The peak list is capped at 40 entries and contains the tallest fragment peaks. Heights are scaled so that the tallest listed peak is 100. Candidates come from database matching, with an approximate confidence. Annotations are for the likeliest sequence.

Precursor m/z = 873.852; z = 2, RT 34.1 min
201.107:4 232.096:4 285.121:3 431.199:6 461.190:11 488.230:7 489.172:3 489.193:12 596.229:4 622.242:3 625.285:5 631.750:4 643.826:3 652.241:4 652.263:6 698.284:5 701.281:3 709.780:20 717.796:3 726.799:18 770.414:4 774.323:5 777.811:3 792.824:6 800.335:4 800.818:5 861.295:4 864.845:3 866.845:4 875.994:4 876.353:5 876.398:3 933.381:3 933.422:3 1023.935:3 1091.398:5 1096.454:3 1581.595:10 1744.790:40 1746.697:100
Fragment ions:
431.199 y3 +HQF
488.230 y4 +G
625.285 y5 +H
698.284 y10^2
726.799 y11^2 +G
489.193 b4
652.263 b5 +Y
1581.595 b12
864.845 precursor-H2O^2
1746.697 precursor
Suggested sequence: YMGHYYC[Carbamidomethyl]FHGHQF
Confidence: very high, 99%
Runners-up: none
Bonds covered: 8 of 12
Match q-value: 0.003
Observed mass: 1745.689 Da
Termini: one end was not made by the enzyme
Order not shown by the fragments: Y1-M2, Y6-F8, H11-Q12

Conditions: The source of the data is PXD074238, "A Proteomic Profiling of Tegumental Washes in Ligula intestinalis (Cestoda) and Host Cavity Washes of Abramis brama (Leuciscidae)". Digestion of the proteins employed trypsin. What were the spectra measured on? timsTOF Pro.